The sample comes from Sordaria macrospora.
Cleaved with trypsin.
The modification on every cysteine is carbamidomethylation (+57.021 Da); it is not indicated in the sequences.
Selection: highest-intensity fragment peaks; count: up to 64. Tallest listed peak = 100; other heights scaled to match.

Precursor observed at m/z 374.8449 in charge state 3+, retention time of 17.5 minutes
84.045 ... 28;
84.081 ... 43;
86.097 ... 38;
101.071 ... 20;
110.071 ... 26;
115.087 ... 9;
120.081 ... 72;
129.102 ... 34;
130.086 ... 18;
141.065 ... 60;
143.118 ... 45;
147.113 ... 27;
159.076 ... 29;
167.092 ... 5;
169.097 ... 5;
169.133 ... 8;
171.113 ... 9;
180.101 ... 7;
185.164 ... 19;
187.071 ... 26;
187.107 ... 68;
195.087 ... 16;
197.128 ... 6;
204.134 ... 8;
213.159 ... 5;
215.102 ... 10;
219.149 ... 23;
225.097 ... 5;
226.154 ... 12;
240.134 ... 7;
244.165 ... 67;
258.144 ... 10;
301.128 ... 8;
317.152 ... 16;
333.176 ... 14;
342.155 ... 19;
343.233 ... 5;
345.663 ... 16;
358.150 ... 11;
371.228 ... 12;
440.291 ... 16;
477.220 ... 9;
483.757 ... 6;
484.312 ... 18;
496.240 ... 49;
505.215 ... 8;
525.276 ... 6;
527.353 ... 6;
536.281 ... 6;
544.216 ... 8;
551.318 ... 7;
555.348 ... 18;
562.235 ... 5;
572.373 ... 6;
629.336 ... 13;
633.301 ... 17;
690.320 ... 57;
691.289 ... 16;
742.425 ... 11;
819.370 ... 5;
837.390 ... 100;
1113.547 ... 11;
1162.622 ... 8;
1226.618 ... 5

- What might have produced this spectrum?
  - ADVFGHYGEK (very strong)

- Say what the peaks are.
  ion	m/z
immonium E-H2O	84.05
immonium K-NH3	84.08
immonium H	110.07
immonium F	120.08
y1-H2O	129.10
y1-NH3	130.09
y1	147.11
a2	159.08
y3++	167.09
b2	187.07
a3	258.14
y5++	317.15
y3	333.18
int. FGH	342.16
y6++	345.66
int. GHY	358.15
y4	496.24
int. FGHY	505.22
y5	633.30
y6	690.32
y7-H2O	819.37
y7	837.39

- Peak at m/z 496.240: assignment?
  The signal at m/z 496.240 is annotated y4: the last 4 residues (YGEK), charge 1+.

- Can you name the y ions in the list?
  y1, y3, y4, y5, y6 and y7.

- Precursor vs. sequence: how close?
  Theoretical m/z 374.8453; mass error -1.2 ppm.

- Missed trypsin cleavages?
  None.